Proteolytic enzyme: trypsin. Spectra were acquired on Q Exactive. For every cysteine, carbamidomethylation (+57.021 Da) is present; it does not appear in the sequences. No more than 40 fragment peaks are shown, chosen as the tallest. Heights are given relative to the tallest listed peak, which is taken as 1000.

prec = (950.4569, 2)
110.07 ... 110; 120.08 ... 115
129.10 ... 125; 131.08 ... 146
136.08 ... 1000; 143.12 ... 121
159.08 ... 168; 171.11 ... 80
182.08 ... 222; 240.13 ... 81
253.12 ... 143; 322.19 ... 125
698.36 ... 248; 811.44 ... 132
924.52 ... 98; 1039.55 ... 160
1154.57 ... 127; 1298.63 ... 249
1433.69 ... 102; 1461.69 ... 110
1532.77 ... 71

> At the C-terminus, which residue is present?
Tyrosine (Y)

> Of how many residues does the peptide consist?
Its length is 18 residues.

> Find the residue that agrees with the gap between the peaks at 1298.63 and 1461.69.
Subtraction gives 163.06, which matches the residue mass of tyrosine (Y) (163.06).

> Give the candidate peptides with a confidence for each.
GIAGRQDILDDSGYVSAY
Posterior probability: 99%

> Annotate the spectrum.
immonium Y 136.08
b(13) 1298.63
b(7) 698.36
y(1) 182.08
internal-SA 159.08
b(10) 1039.55
internal-SA-CO 131.08
y(2) 253.12
b(8) 811.44
b(11) 1154.57
a(2) 143.12
b(14) 1461.69
a(14) 1433.69
b(9) 924.52
b(2) 171.11

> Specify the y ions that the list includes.
y1 and y2.

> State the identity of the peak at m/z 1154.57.
m/z 1154.57 corresponds to b(11), i.e. the first 11 residues (GIAGRQDILDD), charge 1+.

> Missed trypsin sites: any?
1, C-terminal to R5.